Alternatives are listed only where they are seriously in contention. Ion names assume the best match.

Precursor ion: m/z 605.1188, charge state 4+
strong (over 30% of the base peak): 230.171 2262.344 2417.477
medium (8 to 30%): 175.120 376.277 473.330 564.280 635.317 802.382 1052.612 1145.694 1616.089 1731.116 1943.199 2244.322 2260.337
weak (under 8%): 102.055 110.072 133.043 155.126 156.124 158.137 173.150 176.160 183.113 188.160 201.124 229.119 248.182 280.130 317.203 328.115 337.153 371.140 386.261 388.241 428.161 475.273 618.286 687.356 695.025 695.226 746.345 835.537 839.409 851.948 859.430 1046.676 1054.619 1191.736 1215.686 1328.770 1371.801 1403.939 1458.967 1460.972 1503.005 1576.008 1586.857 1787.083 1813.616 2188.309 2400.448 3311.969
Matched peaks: [(376.277, "y1 +K[+229.1629]"), (1046.676, "y5"), (1403.939, "y6 +K[+229.1629]"), (1503.005, "y7 +V"), (1616.089, "y8 +I"), (1731.116, "y9 +D"), (1943.199, "y11 +PD"), (317.203, "b1 +[+229.1629]-S"), (388.241, "b2 +A"), (475.273, "b3 +S"), (687.356, "b5 +PD"), (802.382, "b6 +D"), (1371.801, "b9 +IVK[+229.1629]"), (2417.477, "precursor"), (230.171, "cleaved tag")]
Suggested sequence: [+229.1629]-SASPDDIVK[+229.1629]ANQK[+229.1629]K[+229.1629], 99%
Modified residues: a TMT 6/10/11-plex tag on the N-terminus, a TMT 6/10/11-plex tag on K9, a TMT 6/10/11-plex tag on K13 and a TMT 6/10/11-plex tag on K14 | Theoretical neutral mass: 2416.4461 Da | Bonds covered: 9 of 13 | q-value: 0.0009 | Protein match: Isoform 2 of HBS1-like protein (HBS1L, Q9Y450-2) | Location: 614-627 | Measured neutral mass: 2416.446 Da | Residues whose order the peaks leave open: P4-D5, A10-K13

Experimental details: The sample was sourced from Homo sapiens. The sample: strain: iPSC line with NKX2-1 GFP and SFTPC tdTomato reporters; material: iPSC-derived alveolar epithelial type 2 cells; genotype: doxycycline-inducible KRAS G12D in AAVS1; extract: whole proteome; tmt mix: doxycycline vs vehicle. Digestion enzyme: trypsin. Spectrometer: Q Exactive HF-X. These are deconvoluted peaks, so an ion of higher charge, the precursor included, can appear at its 1+ m/z.